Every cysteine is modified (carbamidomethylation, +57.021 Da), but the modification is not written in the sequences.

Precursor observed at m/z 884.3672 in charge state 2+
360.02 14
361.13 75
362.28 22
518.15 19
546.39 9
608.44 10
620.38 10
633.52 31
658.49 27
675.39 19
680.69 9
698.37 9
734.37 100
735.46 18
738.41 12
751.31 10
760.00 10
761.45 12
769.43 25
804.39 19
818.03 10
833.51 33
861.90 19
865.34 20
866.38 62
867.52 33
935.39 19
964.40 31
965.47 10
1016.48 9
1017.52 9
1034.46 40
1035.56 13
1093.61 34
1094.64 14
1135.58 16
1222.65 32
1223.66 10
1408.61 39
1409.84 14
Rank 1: CAQWEEMVTDNEQK - confident
PTMs: only the fixed ones
Theoretical neutral mass: 1766.7240 Da
Precursor error: -2.3 ppm
Explained intensity: 62%
Backbone bonds with an ion: 7 of 13
Protein match: Citrate synthase (gltA, Q1D6L0)
Organism: Myxococcus xanthus
Measured neutral mass: 1766.720 Da
Specificity: one end was not made by the enzyme
Order not fixed by the main ion series: C1-Q3, D10-K14
Fragment ions:
360.02,b3
518.15,y4 or a4
546.39,b4
633.52,y5
658.49,b5-NH3
675.39,b5
734.37,y6
735.46,y6 isotope
760.00,y12-H2O^2+
804.39,b6
833.51,y7
935.39,b7
964.40,y8
965.47,y8 isotope
1016.48,b8-H2O
1017.52,b8-NH3
1034.46,b8
1035.56,b8 isotope
1093.61,y9
1094.64,y9 isotope
1135.58,b9
1222.65,y10
1223.66,y10 isotope
1408.61,y11

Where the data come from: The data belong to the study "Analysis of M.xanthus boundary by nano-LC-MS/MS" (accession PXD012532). The sample comes from Myxococcus xanthus DK 1622. Sample details: strain: DK1622; material: colony cells from interaction zone; medium: CTT agar (1.5%); pairing: wild type with wild type (non-boundary); genotype: wild type. Cleavage enzyme: trypsin. MS instrument: LTQ Orbitrap Velos | fragmentation: CID. Fragment tolerance: 0.5 m/z.